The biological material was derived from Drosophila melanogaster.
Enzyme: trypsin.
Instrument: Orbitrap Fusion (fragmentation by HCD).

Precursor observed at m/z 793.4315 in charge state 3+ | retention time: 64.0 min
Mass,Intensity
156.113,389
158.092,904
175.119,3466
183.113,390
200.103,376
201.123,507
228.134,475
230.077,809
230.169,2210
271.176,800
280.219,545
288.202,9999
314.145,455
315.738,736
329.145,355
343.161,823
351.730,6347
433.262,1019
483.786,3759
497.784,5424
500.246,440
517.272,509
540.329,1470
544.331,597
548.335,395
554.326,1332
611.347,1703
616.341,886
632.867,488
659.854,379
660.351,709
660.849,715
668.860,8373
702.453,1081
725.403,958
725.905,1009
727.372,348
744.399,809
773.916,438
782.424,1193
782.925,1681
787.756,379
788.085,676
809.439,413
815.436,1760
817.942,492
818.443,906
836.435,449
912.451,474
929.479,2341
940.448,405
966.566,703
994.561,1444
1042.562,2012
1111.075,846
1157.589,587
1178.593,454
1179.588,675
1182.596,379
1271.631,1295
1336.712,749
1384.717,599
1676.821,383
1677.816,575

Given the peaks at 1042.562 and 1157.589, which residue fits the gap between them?
The interval measures 115.027 and matches aspartate (D), residue mass 115.027.

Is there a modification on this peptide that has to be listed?
Yes, the peptide is modified: a TMT 6/10/11-plex tag on the N-terminus and a TMT 6/10/11-plex tag on K1.

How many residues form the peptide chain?
16 residues.

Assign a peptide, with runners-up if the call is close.
- [TMT6plex]-K[TMT6plex]DYEINDLNAQVNDLR - 0.99

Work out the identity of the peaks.
- 158.092: y1-NH3
- 175.119: y1
- 200.103: internal AQ
- 228.134: internal IN
- 230.077: internal ND
- 230.169: whole tag
- 271.176: y2-NH3
- 288.202: y2
- 314.145: internal NAQ
- 329.145: internal VND
- 343.161: internal IND
- 351.730: b2++
- 433.262: b3++
- 497.784: b4++
- 500.246: y4-NH3
- 517.272: y4
- 554.326: b5++
- 611.347: b6++
- 616.341: y5
- 659.854: b7-H2O++
- 660.351: b7-NH3++
- 660.849: b7-NH3++ isotope
- 668.860: b7++
- 702.453: b2
- 725.403: b8++
- 725.905: b8++ isotope
- 727.372: y6-NH3
- 744.399: y6
- 773.916: b9-NH3++
- 782.424: b9++
- 782.925: b9++ isotope
- 787.756: p-NH3+++
- 788.085: p-NH3+++ isotope
- 815.436: y7
- 817.942: b10++
- 818.443: b10++ isotope
- 912.451: y8-NH3
- 929.479: y8
- 966.566: a4
- 994.561: b4
- 1042.562: y9
- 1157.589: y10
- 1271.631: y11
- 1336.712: b7
- 1384.717: y12
- 1676.821: y14
- 1677.816: y14 isotope

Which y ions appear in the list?
y1, y2, y4, y5, y6, y7, y8, y9, y10, y11, y12 and y14.